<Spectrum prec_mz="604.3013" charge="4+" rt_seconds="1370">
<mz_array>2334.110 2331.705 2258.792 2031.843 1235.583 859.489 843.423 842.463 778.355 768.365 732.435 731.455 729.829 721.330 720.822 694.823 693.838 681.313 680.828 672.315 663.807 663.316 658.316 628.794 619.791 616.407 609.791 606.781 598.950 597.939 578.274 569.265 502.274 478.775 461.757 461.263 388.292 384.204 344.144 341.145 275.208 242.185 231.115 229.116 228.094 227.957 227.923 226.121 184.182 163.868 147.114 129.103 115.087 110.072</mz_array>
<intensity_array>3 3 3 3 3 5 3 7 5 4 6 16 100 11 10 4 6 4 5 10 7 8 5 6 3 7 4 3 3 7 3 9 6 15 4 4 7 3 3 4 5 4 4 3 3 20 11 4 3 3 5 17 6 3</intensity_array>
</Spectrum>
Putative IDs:
  EEDRARPEATTSDPQDLDLKK (confidence 90%)
Modified residues: none
Formula: C99H164N30O40
Calculated monoisotopic mass: 2413.1721 Da
Mass error: +1.6 ppm
Bonds covered: 9 of 20
Measured neutral mass: 2413.176 Da
Annotation: 129.103 y1-H2O | 147.114 y1 | 226.121 internal PQ | 242.185 internal LK | 275.208 y2 | 341.145 internal DPQ | 344.144 internal DLD | 388.292 y3 | 478.775 y8(2+) | 569.265 b10-H2O(2+) | 578.274 b10(2+) | 616.407 y5 | 619.791 b11-H2O(2+) | 628.794 b11(2+) | 663.316 b12-H2O(2+) | 663.807 b12-NH3(2+) | 672.315 b12(2+) | 720.822 b13-H2O(2+) | 721.330 b13-H2O(2+)+i | 729.829 b13(2+) | 778.355 b14(2+) | 842.463 y7-NH3 | 859.489 y7

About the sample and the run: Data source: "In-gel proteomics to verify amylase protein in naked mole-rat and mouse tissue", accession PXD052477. The study's record names Mus musculus and Heterocephalus glaber. Sample conditions: extract: in-gel tryptic digest. Peptides were produced with trypsin as the protease. Run on Orbitrap Exploris 480, fragmented with HCD.